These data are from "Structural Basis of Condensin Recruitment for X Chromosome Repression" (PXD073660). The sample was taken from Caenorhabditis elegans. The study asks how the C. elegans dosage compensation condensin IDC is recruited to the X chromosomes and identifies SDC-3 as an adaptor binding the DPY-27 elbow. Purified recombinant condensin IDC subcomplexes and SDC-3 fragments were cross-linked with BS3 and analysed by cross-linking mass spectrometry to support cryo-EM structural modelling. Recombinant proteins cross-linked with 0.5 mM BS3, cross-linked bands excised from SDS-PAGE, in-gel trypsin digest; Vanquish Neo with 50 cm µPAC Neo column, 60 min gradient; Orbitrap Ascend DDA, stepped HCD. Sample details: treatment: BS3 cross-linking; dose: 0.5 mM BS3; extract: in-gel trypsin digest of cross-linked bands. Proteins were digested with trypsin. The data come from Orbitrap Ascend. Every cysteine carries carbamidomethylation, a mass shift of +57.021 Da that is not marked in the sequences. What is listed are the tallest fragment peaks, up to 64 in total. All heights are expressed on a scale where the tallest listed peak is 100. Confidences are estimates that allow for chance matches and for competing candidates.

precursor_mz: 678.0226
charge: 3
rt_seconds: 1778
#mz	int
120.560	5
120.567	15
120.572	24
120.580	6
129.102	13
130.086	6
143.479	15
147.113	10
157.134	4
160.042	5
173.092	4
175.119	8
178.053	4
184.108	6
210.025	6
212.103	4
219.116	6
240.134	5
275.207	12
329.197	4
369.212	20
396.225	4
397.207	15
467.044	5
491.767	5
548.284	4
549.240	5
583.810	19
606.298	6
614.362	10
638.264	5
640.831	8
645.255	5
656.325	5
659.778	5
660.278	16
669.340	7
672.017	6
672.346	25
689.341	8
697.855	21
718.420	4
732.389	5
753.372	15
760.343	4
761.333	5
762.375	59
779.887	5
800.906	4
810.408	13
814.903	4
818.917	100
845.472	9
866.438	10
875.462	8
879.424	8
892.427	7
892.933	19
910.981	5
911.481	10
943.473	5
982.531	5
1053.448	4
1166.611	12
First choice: QT[Dehydrated]AIIENNPSHLEQAEKK
Probability: 85%
Elemental formula: C87H142N26O30
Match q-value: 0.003
Protein: Chromosome condensation protein dpy-27 (dpy-27, P48996)
Residues: 935-952
Taxon: Caenorhabditis elegans
Neutral mass: 2031.046 Da
Order taken from the database: Q1-T2, P9-S10, E13-A15
Ions assigned: 129.102: y1-18; 130.086: y1-17; 147.113: y1; 184.108: a2; 212.103: b2; 275.207: y2; 396.225: b4; 491.767: y8^2; 583.810: y10^2; 640.831: y11^2; 672.017: precursor-18^3; 672.346: precursor-17^3; 689.341: y12-17^2; 697.855: y12^2; 732.389: y6; 753.372: y13-18^2; 762.375: y13^2; 810.408: y14-17^2; 814.903: b15^2; 818.917: y14^2; 845.472: y7; 866.438: b8; 875.462: y15^2; 879.424: b16^2; 910.981: y16^2; 911.481: y16^2 13C; 943.473: b17^2; 982.531: y8; 1166.611: y10